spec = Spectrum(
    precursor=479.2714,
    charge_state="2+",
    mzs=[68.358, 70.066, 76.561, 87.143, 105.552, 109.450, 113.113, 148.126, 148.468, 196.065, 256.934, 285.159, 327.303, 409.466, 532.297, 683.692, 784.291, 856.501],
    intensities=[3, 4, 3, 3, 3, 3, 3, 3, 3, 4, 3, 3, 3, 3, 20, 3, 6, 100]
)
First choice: unknown

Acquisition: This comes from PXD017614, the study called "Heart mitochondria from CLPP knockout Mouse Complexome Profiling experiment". The analysed material came from Mus musculus. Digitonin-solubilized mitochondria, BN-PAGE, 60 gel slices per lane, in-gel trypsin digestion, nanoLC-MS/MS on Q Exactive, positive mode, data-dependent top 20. Conditions of this sample: material: heart mitochondria; extract: digitonin, BN-PAGE gel slices. Enzymatic digestion was performed using trypsin. Instrument: Q Exactive. Fragment m/z values are singly charged equivalents where a charge could be assigned, and as recorded otherwise.